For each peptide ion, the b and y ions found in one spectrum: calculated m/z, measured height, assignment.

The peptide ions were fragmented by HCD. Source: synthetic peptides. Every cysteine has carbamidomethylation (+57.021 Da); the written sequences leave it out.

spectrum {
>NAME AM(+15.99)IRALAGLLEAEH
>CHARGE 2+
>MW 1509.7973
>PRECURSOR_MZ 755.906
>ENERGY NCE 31
# m/z,int (%),Annotation
156.077,100,y1
219.080,2,b2
285.119,17,y2
332.164,1,b3
356.156,21,y3
400.726,1,b8²⁺
457.268,8,b9²⁺
485.199,9,y4
488.265,1,b4
513.810,6,b10²⁺
559.302,1,b5
578.331,7,b11²⁺
598.283,7,y5
613.850,1,b12²⁺
646.870,2,y12²⁺
672.386,3,b6
678.371,1,b13²⁺
711.367,2,y6
743.423,3,b7
768.389,4,y7
800.445,5,b8
839.426,3,y8
913.529,15,b9
952.510,1,y9
1023.547,1,y10
1026.613,8,b10
1155.655,12,b11
1226.693,9,b12
1292.732,12,y12
1355.735,28,b13
}

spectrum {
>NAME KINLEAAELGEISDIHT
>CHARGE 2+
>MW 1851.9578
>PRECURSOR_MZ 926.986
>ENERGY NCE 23
# m/z,int (%),Annotation
120.066,13,y1
257.124,42,y2
370.208,26,y3
469.313,9,b4
572.267,12,y5
598.356,14,b5
669.393,12,b6
685.352,15,y6
740.430,11,b7
867.457,100,b16²⁺
869.473,21,b8
871.416,23,y8
982.557,21,b9
984.500,17,y9
1113.542,20,y10
1184.579,19,y11
1483.764,10,b14
1596.848,14,b15
}

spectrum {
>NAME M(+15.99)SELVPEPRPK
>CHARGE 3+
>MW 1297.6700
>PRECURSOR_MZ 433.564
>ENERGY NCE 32
# m/z,int (%),Annotation
147.113,3,y1
235.075,25,b2
244.166,6,y2
249.163,13,y4²⁺
362.211,32,y6²⁺
364.117,30,b3
400.267,2,y3
411.745,4,y7²⁺
477.201,19,b4
497.319,100,y4
576.270,6,b5
626.362,8,y5
673.323,1,b6
723.415,41,y6
822.483,1,y7
935.567,1,y8
}

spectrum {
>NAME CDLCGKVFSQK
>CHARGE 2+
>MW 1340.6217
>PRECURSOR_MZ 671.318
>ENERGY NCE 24
# m/z,int (%),Annotation
147.113,29,y1
275.171,20,y2
276.065,80,b2
362.203,51,y3
389.149,65,b3
477.247,23,y8²⁺
509.272,41,y4
533.789,100,y9²⁺
534.236,7,b9²⁺
549.180,32,b4
591.303,24,y10²⁺
598.265,14,b10²⁺
608.340,26,y5
734.296,13,b6
736.435,9,y6
793.457,67,y7
833.364,27,b7
953.487,85,y8
980.433,33,b8
1066.571,39,y9
1067.465,15,b9
1181.598,6,y10
1195.523,21,b10
}

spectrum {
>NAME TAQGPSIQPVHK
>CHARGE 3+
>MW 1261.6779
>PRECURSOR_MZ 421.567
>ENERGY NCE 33
# m/z,int (%),Annotation
147.113,27,y1
173.092,29,b2
240.650,4,y4²⁺
284.172,81,y2
301.151,7,b3
358.172,8,b4
383.240,13,y3
453.264,11,y8²⁺
480.293,100,y4
481.775,5,y9²⁺
542.257,10,b6
608.352,8,y5
721.436,11,y6
808.468,20,y7
905.520,9,y8
962.542,6,y9
}

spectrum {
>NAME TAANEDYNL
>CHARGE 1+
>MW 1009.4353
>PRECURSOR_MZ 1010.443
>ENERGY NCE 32
# m/z,int (%),Annotation
173.092,100,b2
244.129,54,b3
246.145,21,y2
358.172,58,b4
409.208,8,y3
487.215,69,b5
602.242,47,b6
765.305,14,b7
}

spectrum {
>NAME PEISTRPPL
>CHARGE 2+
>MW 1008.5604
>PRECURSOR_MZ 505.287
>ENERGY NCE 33
# m/z,int (%),Annotation
132.102,3,y1
227.103,69,b2
229.155,4,y2
326.207,19,y3
340.187,6,b3
342.687,1,b6²⁺
391.214,1,b7²⁺
427.219,2,b4
439.740,2,b8²⁺
482.309,4,y4
583.356,11,y5
670.388,70,y6
684.367,4,b6
783.472,100,y7
912.515,57,y8
}